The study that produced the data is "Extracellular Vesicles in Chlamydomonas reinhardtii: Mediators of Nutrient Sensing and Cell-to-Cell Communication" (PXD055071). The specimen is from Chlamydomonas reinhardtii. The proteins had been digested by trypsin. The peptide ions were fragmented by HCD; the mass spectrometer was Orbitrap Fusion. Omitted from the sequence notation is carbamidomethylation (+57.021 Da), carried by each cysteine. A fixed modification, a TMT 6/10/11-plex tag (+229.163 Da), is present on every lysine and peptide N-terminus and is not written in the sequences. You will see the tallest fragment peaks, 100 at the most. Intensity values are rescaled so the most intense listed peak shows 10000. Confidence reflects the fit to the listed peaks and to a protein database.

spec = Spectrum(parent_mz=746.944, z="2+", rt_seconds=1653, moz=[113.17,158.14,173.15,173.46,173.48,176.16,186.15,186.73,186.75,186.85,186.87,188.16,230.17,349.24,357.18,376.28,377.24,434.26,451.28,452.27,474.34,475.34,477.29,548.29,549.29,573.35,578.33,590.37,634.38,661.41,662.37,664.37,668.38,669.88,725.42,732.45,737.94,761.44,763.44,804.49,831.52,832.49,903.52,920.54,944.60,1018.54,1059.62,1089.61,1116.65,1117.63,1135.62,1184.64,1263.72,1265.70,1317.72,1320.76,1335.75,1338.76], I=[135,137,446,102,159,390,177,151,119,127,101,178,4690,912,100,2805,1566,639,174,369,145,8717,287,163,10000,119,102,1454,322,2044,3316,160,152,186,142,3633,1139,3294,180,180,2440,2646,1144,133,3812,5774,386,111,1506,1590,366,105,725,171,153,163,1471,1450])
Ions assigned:
b3: 549.29
y2: 475.34
b8: 1018.54
intact tag: 230.17
y7: 944.60
y5: 732.45
b4: 662.37
b5: 761.44
y1: 376.28
y6: 831.52
y4: 661.41
b1: 377.24
y9: 1116.65
y3: 590.37
b7: 903.52
precursor-H2O^2: 737.94
a1: 349.24
b2: 434.26
y8: 1059.62
a4: 634.38
y3-NH3: 573.35
internal-VAAD: 357.18
Possible identities:
1. FGDIVAADVK (confidence 99%)
Elemental formula: C63[13C]8H115N13[15N]2O19; Matched intensity: 82%; Backbone bonds with an ion: 9 of 9; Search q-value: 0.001